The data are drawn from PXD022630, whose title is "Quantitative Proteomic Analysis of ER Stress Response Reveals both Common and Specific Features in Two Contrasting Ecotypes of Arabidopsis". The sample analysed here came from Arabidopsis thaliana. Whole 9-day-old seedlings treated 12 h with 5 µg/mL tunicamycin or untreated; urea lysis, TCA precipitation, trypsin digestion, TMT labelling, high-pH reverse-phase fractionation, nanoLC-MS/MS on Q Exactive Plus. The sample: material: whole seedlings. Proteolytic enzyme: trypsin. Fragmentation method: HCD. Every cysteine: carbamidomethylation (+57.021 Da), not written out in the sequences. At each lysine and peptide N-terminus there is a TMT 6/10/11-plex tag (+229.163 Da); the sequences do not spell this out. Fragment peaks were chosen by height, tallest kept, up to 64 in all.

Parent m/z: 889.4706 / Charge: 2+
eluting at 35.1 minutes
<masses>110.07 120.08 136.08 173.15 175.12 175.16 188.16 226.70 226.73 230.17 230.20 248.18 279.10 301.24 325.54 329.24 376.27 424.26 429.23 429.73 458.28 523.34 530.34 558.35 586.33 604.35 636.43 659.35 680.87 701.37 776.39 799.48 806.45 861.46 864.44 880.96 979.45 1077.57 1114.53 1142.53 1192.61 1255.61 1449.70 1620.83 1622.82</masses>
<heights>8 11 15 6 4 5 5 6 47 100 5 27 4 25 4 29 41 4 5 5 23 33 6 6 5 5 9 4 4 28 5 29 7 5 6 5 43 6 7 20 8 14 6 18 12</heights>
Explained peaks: 120.08 is immonium F | 136.08 is immonium Y | 230.17 is intact tag | 279.10 is int(DY) | 301.24 is a1 | 329.24 is b1 | 376.27 is y1 | 458.28 is b2 | 523.34 is y2 | 558.35 is a3 | 586.33 is b3 | 636.43 is y3 | 701.37 is b4 | 799.48 is y4 | 864.44 is b5 | 880.96 is prec-NH3++ | 979.45 is b6 | 1077.57 is y6 | 1114.53 is a7 | 1142.53 is b7 | 1192.61 is y7 | 1255.61 is b8 | 1449.70 is y9
Interpretation: VEQDYDYLFK
Confidence in the match: 0.99
Mods: only the fixed ones | Formula: C78[13C]8H126N14[15N]2O24 | Monoisotopic mass: 1776.9340 Da | Precursor mass error: -4.1 ppm | Matched intensity: 71% | From protein: Ras-related protein RABA2d (RABA2D, Q9FIF9) | Order taken from the database: none